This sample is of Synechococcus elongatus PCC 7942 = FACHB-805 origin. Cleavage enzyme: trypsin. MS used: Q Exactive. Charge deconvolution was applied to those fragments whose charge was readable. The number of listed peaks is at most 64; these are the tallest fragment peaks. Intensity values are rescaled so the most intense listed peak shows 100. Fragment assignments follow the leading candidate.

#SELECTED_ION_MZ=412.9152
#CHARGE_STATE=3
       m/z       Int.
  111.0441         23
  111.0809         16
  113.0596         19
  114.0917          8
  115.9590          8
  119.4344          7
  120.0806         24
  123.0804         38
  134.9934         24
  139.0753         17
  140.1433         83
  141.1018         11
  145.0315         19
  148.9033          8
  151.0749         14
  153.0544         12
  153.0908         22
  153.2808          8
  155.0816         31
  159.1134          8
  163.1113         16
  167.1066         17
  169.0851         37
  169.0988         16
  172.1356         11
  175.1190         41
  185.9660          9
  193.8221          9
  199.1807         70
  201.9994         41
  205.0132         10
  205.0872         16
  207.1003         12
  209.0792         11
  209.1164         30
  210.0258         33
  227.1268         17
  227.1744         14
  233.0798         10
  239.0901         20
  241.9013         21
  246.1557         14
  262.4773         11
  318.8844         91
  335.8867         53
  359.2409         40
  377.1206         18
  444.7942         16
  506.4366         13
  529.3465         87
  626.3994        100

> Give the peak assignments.
175.1190 is y1; 199.1807 is a2; 227.1744 is b2; 246.1557 is y2; 359.2409 is y3; 529.3465 is y5; 626.3994 is y6

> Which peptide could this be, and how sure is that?
LIESPAPGIIAR (0.99)

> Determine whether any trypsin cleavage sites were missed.
No missed cleavages.